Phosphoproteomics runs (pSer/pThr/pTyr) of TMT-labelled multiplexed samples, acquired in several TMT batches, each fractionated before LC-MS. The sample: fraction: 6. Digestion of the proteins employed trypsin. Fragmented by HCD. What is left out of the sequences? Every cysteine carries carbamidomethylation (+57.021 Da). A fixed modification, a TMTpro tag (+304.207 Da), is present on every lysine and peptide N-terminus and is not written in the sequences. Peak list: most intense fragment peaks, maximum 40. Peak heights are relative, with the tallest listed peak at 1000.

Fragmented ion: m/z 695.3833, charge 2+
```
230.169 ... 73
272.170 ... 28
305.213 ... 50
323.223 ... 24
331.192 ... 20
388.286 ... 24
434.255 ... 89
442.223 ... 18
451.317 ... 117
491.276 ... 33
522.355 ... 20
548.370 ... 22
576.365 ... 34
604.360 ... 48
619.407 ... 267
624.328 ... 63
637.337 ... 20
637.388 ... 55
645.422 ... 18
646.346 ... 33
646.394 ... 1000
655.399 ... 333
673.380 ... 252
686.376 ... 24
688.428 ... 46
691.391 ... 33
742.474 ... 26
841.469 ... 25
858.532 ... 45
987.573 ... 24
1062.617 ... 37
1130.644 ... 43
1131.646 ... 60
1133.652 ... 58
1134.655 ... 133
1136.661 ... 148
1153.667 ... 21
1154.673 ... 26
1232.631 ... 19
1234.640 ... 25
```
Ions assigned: 646.394 (p-98^2), 619.407 (y3), 673.380 (b4-98), 451.317 (y1), 434.255 (b1), 305.213 (whole tag), 604.360 (b3), 688.428 (y4-98), 858.532 (y6-98), 576.365 (a3), 491.276 (b2), 841.469 (b6-98), 686.376 (p-18^2), 522.355 (y2)
Best candidate: EGLS[Phospho]PAK
Match confidence: near certain, 99%
Lower-ranked matches: none
Elemental formula: C46[13C]14H103N10[15N]4O20P | Precursor error: -3.0 ppm | Backbone bonds with an ion: 6 of 6 | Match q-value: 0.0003 | Order taken from the database: none